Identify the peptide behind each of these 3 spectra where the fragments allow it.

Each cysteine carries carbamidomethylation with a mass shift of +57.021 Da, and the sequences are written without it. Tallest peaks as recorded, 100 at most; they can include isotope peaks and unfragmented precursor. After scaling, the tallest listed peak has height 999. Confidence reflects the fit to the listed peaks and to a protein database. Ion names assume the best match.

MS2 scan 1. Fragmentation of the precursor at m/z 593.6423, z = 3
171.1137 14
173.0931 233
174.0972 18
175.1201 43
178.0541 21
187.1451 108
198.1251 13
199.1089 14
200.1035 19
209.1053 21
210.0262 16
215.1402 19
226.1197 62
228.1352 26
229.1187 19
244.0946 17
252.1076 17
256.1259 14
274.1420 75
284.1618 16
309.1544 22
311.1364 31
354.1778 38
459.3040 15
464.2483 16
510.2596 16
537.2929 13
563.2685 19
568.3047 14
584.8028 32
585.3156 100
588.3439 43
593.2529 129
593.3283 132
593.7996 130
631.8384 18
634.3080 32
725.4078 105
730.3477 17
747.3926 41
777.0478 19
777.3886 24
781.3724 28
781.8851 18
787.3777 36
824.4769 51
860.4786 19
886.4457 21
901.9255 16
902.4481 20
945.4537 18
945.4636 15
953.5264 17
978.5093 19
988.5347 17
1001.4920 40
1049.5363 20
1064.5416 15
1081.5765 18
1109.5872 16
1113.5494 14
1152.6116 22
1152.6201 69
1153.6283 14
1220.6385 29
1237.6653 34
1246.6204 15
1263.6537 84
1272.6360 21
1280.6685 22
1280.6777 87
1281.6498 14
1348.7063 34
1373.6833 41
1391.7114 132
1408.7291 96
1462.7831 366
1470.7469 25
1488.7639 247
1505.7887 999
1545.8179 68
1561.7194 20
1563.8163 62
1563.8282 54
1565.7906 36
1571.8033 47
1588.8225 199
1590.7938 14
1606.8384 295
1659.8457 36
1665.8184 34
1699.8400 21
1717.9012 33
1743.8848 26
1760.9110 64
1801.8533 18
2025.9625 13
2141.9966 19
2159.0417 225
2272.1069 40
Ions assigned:
171.1137: TP-CO internal
173.0931: b_2+
174.0972: b_2+ isotope
175.1201: y_1+
198.1251: PQ-CO internal
199.1089: TP internal
200.1035: QA internal
226.1197: PQ internal
229.1187: EV internal
256.1259: b_3-H2O+
274.1420: b_3+
354.1778: PQQ internal
459.3040: y_3+
568.3047: y_9-NH3++
588.3439: y_4+
631.8384: y_10-H2O++
725.4078: y_5+
824.4769: y_6+
953.5264: y_7+
1064.5416: y_8-NH3+
1081.5765: y_8+
1152.6116: y_9+
1263.6537: y_10-NH3+
1280.6685: y_10+
1391.7114: y_11-NH3+
1408.7291: y_11+
1488.7639: y_12-NH3+
1505.7887: y_12+
1588.8225: y_13-H2O+
1606.8384: y_13+
1659.8457: y_14-H2O+
Candidate sequences:
  TATPQQAQEVHEK[Carbamyl]LR (0.90)

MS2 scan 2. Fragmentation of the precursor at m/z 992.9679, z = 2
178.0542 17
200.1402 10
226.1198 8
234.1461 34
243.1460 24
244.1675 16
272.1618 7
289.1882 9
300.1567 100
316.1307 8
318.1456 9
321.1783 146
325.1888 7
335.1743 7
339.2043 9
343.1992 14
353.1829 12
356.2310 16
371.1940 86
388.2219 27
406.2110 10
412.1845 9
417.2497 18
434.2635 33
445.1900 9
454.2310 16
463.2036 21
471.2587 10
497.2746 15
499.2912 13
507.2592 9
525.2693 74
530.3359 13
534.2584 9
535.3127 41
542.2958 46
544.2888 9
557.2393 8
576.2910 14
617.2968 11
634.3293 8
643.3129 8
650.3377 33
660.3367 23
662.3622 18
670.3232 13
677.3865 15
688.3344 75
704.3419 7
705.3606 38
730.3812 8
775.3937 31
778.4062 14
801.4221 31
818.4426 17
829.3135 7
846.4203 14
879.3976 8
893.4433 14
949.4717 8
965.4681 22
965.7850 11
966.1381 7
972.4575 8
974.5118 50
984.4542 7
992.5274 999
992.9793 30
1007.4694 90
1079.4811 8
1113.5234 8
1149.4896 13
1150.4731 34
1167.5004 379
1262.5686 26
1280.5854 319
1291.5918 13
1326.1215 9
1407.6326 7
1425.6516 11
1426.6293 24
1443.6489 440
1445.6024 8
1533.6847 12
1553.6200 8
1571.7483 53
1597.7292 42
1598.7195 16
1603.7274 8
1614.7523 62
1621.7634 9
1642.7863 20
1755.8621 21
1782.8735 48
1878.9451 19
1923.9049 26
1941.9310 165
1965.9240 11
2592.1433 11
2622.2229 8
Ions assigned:
234.1461: y_2+
243.1460: AK[Carbamyl] internal
272.1618: a_3+
300.1567: b_3+
321.1783: y_3+
335.1743: K[Carbamyl]Y internal
343.1992: a_4+
353.1829: b_4-H2O+
356.2310: LAK[Carbamyl] internal
371.1940: b_4+
406.2110: AK[Carbamyl]Y internal
434.2635: y_4+
471.2587: DLAK[Carbamyl] internal
525.2693: b_5-NH3+
535.3127: y_5+
542.2958: b_5+
650.3377: y_6+
688.3344: b_6-NH3+
705.3606: b_6+
801.4221: b_7-NH3+
818.4426: b_7+
984.4542: precursor-NH3++
992.9793: precursor++
1007.4694: y_9+
1149.4896: y_10-H2O+
1150.4731: y_10-NH3+
1167.5004: y_10+
1262.5686: y_11-H2O+
1280.5854: y_11+
1425.6516: y_12-H2O+
1426.6293: y_12-NH3+
1443.6489: y_12+
1533.6847: b_13-H2O+
1597.7292: y_13-NH3+
1598.7195: y_13-NH3+ isotope
1614.7523: y_13+
Candidate sequences:
  ADLAK[Carbamyl]YICDNQDTISSK (0.90)

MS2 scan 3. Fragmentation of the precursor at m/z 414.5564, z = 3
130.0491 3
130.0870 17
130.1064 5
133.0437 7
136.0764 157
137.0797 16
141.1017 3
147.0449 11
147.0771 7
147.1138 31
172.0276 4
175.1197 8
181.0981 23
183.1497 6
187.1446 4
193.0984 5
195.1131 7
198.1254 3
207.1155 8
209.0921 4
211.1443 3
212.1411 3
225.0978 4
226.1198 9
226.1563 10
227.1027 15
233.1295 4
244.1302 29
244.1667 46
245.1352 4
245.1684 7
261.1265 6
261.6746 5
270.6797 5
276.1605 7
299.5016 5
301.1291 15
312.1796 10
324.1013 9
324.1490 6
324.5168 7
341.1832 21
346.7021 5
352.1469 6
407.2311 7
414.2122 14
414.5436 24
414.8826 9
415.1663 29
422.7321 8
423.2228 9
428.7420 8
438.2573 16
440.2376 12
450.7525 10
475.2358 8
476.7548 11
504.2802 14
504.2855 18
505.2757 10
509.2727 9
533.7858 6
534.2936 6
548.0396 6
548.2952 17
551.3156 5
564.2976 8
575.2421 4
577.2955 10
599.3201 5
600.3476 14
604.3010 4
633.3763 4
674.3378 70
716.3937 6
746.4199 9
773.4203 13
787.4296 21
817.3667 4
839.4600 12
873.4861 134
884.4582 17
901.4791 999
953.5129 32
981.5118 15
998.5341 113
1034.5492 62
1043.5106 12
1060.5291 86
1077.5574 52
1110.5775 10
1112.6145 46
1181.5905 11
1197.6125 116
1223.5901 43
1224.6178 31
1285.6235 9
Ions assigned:
130.0491: y_1-NH3+
147.0771: y_1+
195.1131: PP internal
226.1198: y_2-H2O+
227.1027: y_2-NH3+
244.1302: y_2+
245.1352: y_2+ isotope
301.1291: b_4-H2O+
341.1832: y_3+
548.2952: b_11++
716.3937: b_7+
773.4203: b_8+
873.4861: a_9+
884.4582: b_9-NH3+
901.4791: b_9+
981.5118: b_10-NH3+
998.5341: b_10+
1110.5775: y_10-NH3+
Candidate sequences:
  GGFGRGR[Dimethyl]GQPPQ (0.15)
  GGFGR[Dimethyl]GRGQPPQ (0.15)
The doubt is over which residue is modified.

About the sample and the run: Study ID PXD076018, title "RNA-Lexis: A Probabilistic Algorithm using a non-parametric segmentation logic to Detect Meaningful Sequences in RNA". Source species: Homo sapiens. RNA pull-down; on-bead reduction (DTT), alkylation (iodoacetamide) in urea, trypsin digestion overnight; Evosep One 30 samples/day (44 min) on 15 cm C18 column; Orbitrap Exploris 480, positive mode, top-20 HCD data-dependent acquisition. Peptides were produced with trypsin as the protease. The peptides were measured on Orbitrap Exploris 480. Multiply charged fragments may be listed at their singly charged m/z, since the data were charge-deconvoluted.